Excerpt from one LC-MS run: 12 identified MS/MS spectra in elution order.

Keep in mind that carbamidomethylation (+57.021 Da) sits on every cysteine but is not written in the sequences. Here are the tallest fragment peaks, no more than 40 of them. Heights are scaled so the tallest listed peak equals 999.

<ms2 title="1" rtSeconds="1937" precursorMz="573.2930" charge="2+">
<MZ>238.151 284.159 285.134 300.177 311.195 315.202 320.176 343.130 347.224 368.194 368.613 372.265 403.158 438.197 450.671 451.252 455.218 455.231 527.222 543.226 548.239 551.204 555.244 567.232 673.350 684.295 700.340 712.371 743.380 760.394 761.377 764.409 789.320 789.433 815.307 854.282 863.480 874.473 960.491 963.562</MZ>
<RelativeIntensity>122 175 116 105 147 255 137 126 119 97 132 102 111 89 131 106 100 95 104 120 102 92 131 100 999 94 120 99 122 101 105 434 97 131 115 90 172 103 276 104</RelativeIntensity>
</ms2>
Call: NASLSPSSSPAK
How sure: fairly confident
Lower-ranked matches: none in contention
Elemental formula: C47H80N14O19; Bonds covered: 4 of 11
Marked peaks: {"315.202": "y3", "673.350": "y7", "760.394": "y8", "960.491": "y10", "368.194": "b4-H2O", "455.231": "b5-H2O"}

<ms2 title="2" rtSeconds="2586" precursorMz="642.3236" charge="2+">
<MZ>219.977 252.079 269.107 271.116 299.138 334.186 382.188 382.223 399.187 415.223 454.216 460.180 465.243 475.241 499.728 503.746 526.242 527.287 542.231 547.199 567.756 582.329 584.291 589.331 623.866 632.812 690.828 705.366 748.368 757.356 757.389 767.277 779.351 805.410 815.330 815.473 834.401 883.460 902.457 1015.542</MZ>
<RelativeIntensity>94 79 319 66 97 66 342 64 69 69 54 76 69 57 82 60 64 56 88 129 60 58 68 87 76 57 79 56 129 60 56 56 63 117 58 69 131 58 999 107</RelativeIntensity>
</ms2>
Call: MHLPTDTAGGGVK
How sure: fairly confident
Lower-ranked matches: none in contention
Elemental formula: C54H90N16O18S; Bonds covered: 4 of 12
Marked peaks: {"589.331": "y7", "805.410": "y9", "902.457": "y10", "1015.542": "y11", "269.107": "b2", "382.188": "b3"}

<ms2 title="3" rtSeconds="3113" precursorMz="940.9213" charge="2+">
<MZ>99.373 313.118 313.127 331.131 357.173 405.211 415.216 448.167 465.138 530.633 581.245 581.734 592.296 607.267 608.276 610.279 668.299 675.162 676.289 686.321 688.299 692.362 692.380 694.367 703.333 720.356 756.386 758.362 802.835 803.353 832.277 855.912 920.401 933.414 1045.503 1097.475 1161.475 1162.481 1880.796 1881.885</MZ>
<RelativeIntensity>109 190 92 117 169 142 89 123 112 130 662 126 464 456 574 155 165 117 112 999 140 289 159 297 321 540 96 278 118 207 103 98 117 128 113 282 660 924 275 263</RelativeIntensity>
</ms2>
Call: YIQSDIPM(ox)CAPNQGDR
How sure: fairly confident
Lower-ranked matches: none in contention
Elemental formula: C77H121N23O28S2; Bonds covered: 5 of 15
Marked peaks: {"686.321": "y6", "1161.475": "y10", "581.245": "y10++", "802.835": "y14++", "405.211": "b3", "607.267": "b5", "720.356": "b6", "668.299": "y6-H2O", "1097.475": "y10-CH4SO", "703.333": "b6-NH3", "692.362": "a6", "1162.481": "y10 isotope"}

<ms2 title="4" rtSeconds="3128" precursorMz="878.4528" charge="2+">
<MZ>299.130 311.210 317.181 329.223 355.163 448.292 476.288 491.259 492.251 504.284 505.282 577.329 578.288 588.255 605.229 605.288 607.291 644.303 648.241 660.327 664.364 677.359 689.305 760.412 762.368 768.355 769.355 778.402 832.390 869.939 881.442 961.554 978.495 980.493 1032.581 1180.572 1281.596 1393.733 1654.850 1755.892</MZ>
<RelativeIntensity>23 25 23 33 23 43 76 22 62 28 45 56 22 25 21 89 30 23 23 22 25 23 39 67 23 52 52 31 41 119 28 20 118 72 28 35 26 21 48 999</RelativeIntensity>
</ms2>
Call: TKVFTSNPIYNAGSEK
How sure: confident
Lower-ranked matches: none in contention
Elemental formula: C78H122N20O26; Bonds covered: 10 of 15
Marked peaks: {"605.288": "y6", "768.355": "y7", "881.442": "y8", "978.495": "y9", "1654.850": "y15", "329.223": "b3", "476.288": "b4", "577.329": "b5", "664.364": "b6", "778.402": "b7", "1393.733": "b13", "588.255": "y6-NH3", "311.210": "b3-H2O", "760.412": "b7-H2O", "660.327": "b12-NH3++", "448.292": "a4", "869.939": "prec-NH3++", "1755.892": "prec", "769.355": "y7 isotope"}

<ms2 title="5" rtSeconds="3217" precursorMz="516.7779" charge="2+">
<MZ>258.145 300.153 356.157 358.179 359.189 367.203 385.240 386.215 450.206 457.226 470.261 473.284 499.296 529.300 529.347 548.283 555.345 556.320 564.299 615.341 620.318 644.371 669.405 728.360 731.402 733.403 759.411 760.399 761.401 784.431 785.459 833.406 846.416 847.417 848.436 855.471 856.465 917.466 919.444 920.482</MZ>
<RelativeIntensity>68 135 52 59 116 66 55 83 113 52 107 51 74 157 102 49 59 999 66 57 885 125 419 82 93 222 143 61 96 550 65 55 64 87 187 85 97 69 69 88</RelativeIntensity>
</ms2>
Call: LADIGIAM(ox)GR
How sure: confident
Lower-ranked matches: none in contention
Elemental formula: C43H77N13O14S; Bonds covered: 5 of 9
Marked peaks: {"450.206": "y4", "620.318": "y6", "733.403": "y7", "367.203": "y7++", "848.436": "y8", "300.153": "b3", "470.261": "b5", "386.215": "y4-CH4SO", "499.296": "y5-CH4SO", "556.320": "y6-CH4SO", "669.405": "y7-CH4SO", "784.431": "y8-CH4SO", "855.471": "y9-CH4SO"}

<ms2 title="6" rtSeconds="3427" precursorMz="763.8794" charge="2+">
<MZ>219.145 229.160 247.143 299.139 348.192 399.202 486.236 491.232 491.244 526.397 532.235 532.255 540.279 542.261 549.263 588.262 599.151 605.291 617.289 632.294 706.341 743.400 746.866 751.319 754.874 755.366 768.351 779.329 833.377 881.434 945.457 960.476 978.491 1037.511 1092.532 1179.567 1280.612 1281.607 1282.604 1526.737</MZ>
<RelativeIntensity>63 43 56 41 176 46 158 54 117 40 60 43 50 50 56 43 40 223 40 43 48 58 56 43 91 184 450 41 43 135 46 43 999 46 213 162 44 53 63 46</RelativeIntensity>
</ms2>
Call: VFTSNPIYNAGSEK
How sure: confident
Lower-ranked matches: none in contention
Elemental formula: C68H103N17O23; Bonds covered: 8 of 13
Marked peaks: {"491.244": "y5", "605.291": "y6", "768.351": "y7", "881.434": "y8", "978.491": "y9", "1092.532": "y10", "1179.567": "y11", "1280.612": "y12", "247.143": "b2", "348.192": "b3", "549.263": "b5", "588.262": "y6-NH3", "751.319": "y7-NH3", "960.476": "y9-H2O", "632.294": "y12-NH3++", "532.235": "b5-NH3", "219.145": "a2", "754.874": "prec-H2O++", "755.366": "prec-NH3++", "1281.607": "y12 isotope", "1282.604": "y12 2nd isotope"}

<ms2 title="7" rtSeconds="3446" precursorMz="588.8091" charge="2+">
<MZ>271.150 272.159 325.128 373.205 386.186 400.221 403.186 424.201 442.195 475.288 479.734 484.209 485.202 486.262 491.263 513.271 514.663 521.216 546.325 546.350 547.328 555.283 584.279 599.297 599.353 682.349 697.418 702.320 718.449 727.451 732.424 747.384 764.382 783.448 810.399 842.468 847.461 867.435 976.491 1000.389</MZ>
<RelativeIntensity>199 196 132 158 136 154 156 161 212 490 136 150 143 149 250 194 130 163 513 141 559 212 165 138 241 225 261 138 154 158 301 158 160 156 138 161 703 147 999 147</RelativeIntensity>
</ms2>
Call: SLEDSVASLQK
How sure: confident
Lower-ranked matches: none in contention
Elemental formula: C49H85N13O20; Bonds covered: 5 of 10
Marked peaks: {"475.288": "y4", "546.325": "y5", "732.424": "y7", "847.461": "y8", "976.491": "y9", "272.159": "internal-ASL", "400.221": "internal-ASLQ"}

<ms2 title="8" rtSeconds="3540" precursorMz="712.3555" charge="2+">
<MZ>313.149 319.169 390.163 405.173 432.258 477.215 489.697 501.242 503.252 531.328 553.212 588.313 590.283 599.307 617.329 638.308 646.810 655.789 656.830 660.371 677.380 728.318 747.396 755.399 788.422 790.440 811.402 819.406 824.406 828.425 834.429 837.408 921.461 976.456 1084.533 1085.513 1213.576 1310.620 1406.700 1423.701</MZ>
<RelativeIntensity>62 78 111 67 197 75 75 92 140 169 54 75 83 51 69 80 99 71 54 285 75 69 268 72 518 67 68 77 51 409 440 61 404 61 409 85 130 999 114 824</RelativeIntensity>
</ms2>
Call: LPEYSSSEVLGSR
How sure: confident
Lower-ranked matches: none in contention
Elemental formula: C61H98N16O23; Bonds covered: 10 of 12
Marked peaks: {"319.169": "y3", "432.258": "y4", "531.328": "y5", "660.371": "y6", "747.396": "y7", "834.429": "y8", "921.461": "y9", "1084.533": "y10", "1213.576": "y11", "1310.620": "y12", "503.252": "b4", "590.283": "b5", "646.810": "y12-H2O++", "1423.701": "prec"}

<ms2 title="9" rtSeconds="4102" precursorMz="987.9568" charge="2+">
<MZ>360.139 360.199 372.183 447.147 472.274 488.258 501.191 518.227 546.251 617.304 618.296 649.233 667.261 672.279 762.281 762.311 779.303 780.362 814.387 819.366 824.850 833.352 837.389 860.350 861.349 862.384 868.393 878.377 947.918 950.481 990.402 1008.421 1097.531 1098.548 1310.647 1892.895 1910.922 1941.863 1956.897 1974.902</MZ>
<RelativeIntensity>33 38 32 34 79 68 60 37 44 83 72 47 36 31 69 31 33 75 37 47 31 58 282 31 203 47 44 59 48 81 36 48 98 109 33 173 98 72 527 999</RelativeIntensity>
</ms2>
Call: QLEM(ox)M(ox)NVFLGYEQANR
How sure: confident
Lower-ranked matches: none in contention
Elemental formula: C84H131N23O28S2; Bonds covered: 10 of 15
Marked peaks: {"360.199": "y3", "488.258": "y4", "617.304": "y5", "780.362": "y6", "837.389": "y7", "950.481": "y8", "1097.531": "y9", "1310.647": "y11", "518.227": "b4", "779.303": "b6", "878.377": "b7", "819.366": "y7-H2O", "762.281": "b6-NH3", "860.350": "b7-H2O", "861.349": "b7-NH3", "1008.421": "b8-NH3", "1974.902": "prec"}

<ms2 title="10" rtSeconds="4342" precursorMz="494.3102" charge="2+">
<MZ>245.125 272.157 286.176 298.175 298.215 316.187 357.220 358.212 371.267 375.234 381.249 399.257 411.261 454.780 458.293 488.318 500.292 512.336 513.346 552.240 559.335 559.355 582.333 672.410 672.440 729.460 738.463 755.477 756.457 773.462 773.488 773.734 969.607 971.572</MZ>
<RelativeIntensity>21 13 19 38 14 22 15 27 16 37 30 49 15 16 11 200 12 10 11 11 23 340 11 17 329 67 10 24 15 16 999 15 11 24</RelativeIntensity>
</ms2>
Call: TITLALISR
How sure: confident
Lower-ranked matches: none in contention
Elemental formula: C44H82N12O13; Bonds covered: 5 of 8
Marked peaks: {"375.234": "y3", "488.318": "y4", "559.355": "y5", "672.440": "y6", "773.488": "y7", "316.187": "b3", "245.125": "y2-NH3", "358.212": "y3-NH3", "755.477": "y7-H2O", "756.457": "y7-NH3", "298.175": "b3-H2O", "411.261": "b4-H2O", "286.176": "internal-TLA", "298.215": "internal-LAL", "399.257": "internal-ITLA"}

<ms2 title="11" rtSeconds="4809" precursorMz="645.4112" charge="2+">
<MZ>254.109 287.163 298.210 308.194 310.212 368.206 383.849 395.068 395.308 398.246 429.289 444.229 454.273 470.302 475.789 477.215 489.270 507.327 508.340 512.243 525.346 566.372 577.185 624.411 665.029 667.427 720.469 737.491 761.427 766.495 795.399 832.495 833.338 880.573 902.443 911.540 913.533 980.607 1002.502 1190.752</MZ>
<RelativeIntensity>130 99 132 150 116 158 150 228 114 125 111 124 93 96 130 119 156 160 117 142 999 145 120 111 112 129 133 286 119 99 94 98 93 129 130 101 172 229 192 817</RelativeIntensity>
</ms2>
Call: VPLTAAIVPPLAK
How sure: fairly confident
Lower-ranked matches: none in contention
Elemental formula: C62H108N14O15; Bonds covered: 5 of 12
Marked peaks: {"525.346": "y5", "624.411": "y6", "737.491": "y7", "980.607": "y10", "1190.752": "y12", "310.212": "b3", "720.469": "y7-NH3"}

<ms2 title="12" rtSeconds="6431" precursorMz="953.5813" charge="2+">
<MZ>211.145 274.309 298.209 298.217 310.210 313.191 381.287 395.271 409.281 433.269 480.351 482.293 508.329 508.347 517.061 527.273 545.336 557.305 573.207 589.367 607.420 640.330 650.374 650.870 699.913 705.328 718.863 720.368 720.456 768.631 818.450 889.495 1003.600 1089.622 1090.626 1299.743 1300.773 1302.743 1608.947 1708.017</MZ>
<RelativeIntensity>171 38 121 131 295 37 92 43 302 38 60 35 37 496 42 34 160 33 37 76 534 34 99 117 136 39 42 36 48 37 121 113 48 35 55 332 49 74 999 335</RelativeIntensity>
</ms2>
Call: VVVPLVPLSIASWIGLSR
How sure: confident
Lower-ranked matches: none in contention
Elemental formula: C91H152N22O22; Bonds covered: 9 of 17
Marked peaks: {"545.336": "y5", "818.450": "y7", "889.495": "y8", "1089.622": "y10", "1299.743": "y12", "650.374": "y12++", "699.913": "y13++", "1608.947": "y15", "1708.017": "y16", "298.209": "b3", "395.271": "b4", "508.347": "b5", "607.420": "b6", "480.351": "a5", "211.145": "internal-PL", "409.281": "internal-VVPL", "650.870": "y12++ isotope"}

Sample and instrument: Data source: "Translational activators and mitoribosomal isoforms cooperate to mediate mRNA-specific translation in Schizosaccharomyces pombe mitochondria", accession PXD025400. The sample was sourced from Schizosaccharomyces pombe 927. Anti-cMyc immunoprecipitation from mitochondria (Mg2+), short SDS-PAGE migration, Coomassie staining, in-gel trypsin digestion; nanoElute C18 Aurora column 100 min gradient, timsTOF Pro PASEF DDA, m/z 100-1700. Experimental condition: material: mitochondria; extract: anti-cMyc immunoprecipitate. Peptides were produced with trypsin as the protease. The peptides were measured on timsTOF Pro.